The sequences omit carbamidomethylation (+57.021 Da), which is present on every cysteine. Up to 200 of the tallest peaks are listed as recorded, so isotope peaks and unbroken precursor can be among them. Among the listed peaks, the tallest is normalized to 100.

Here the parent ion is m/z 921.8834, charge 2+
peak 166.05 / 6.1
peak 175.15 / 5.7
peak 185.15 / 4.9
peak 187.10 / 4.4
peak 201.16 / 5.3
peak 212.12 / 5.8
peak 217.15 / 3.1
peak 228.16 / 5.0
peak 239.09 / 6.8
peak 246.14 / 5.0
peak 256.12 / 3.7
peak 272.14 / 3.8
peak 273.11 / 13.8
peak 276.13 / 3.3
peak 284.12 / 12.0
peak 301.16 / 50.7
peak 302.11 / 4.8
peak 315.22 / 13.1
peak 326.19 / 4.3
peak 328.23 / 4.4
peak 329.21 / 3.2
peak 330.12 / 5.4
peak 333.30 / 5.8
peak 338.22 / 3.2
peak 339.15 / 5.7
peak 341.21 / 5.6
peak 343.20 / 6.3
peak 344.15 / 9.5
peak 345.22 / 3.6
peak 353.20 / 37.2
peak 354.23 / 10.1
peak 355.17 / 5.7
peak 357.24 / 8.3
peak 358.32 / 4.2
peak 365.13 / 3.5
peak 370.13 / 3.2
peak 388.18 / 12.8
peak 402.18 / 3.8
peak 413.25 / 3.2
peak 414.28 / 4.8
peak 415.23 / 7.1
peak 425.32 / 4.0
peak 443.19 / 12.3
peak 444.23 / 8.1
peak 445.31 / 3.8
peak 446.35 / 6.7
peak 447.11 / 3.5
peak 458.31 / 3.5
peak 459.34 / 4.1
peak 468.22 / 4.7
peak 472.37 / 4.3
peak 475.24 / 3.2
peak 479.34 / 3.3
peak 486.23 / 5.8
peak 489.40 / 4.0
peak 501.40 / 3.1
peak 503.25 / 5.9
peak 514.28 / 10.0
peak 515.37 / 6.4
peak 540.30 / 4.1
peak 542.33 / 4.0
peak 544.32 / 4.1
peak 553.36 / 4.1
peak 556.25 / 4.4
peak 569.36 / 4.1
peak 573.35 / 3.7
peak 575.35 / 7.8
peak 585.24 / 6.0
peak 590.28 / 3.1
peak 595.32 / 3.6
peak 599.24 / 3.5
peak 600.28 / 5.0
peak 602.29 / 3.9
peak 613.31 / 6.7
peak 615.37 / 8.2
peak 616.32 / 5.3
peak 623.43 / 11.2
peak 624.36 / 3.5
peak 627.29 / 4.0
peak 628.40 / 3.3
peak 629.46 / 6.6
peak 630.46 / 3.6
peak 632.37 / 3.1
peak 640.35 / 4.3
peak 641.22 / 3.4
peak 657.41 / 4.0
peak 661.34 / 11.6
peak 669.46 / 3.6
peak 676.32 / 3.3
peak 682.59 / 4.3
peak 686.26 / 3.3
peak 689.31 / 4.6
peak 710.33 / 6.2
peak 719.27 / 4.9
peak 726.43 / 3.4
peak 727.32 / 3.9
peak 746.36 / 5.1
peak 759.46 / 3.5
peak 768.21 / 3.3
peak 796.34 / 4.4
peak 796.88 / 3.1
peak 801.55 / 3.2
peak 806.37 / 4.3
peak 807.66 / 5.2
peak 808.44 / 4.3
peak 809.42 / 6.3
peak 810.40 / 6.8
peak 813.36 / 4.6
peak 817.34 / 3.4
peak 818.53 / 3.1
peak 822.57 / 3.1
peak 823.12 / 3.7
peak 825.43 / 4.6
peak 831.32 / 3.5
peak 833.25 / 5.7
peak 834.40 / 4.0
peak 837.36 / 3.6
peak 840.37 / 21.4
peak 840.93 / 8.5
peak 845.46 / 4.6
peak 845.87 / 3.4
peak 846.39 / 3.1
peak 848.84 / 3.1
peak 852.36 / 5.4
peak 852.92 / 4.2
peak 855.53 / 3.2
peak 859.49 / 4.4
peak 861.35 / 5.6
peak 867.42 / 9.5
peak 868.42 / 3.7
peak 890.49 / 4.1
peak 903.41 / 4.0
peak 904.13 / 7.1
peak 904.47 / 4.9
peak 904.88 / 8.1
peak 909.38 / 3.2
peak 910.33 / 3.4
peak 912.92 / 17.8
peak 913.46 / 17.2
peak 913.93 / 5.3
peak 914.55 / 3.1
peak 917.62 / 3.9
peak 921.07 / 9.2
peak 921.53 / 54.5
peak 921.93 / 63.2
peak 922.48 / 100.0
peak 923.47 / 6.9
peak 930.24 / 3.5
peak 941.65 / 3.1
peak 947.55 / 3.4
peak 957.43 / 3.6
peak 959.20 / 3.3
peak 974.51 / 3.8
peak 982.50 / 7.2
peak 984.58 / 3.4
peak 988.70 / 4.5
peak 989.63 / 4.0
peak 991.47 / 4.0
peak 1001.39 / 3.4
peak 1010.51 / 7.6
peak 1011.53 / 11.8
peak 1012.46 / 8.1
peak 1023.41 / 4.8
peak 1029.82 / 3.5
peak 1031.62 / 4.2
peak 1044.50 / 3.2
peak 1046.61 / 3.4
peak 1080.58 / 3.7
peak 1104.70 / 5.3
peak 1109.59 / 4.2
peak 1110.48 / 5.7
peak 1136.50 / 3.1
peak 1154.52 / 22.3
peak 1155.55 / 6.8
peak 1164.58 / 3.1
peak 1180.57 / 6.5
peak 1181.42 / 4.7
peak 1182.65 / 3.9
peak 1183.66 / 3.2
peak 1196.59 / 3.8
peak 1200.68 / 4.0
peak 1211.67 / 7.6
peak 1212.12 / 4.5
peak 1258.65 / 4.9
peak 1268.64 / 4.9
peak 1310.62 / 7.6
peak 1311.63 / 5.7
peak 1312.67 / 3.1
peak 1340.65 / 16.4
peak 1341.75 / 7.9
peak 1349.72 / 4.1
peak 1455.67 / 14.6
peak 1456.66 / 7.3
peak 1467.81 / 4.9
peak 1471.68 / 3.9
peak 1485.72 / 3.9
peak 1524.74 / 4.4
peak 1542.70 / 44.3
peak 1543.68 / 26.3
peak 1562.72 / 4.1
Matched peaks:
m/z 175.15: y1
m/z 273.11: a2
m/z 276.13: y2
m/z 301.16: b2
m/z 315.22: y3-H2O
m/z 333.30: y3
m/z 370.13: b3-H2O
m/z 388.18: b3
m/z 446.35: y4
m/z 475.24: a4
m/z 503.25: b4
m/z 575.35: y5
m/z 661.34: a5
m/z 689.31: b5
m/z 746.36: b6
m/z 840.37: y14^2
m/z 861.35: b7
m/z 867.42: y7
m/z 868.42: y7 13C
m/z 912.92: precursor-H2O^2
m/z 982.50: y8
m/z 1136.50: y10-H2O
m/z 1154.52: y10
m/z 1155.55: y10 13C
m/z 1340.65: y11
m/z 1341.75: y11 13C
m/z 1455.67: y12
m/z 1456.66: y12 13C
m/z 1542.70: y13
m/z 1543.68: y13 13C
Peptide call: YHSDWGDDYEEIGTR
Confidence: very high
Modifications: none
Molecular formula: C80H107N21O30
Precursor mass error: +1.6 ppm
Bonds covered: 13 of 14
Protein: Heat shock protein DnaJ domain protein (Nmar_0737, A9A4E4)
Position in protein: 83-97
Protein's organism: Nitrosopumilus maritimus
Neutral mass: 1841.752 Da

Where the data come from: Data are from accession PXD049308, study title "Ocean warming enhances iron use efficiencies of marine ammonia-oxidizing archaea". The biological source of the sample is Nitrosopumilus maritimus SCM1. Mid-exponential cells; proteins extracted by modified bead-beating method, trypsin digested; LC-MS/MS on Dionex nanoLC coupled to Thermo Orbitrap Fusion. The sample: strain: SCM1; material: whole cells; medium: trace metal clean medium with 1 mM ammonia. Enzyme used for proteolysis: trypsin. MS/MS acquired on Orbitrap Fusion. MS2 resolution: low (0.5 m/z tolerance).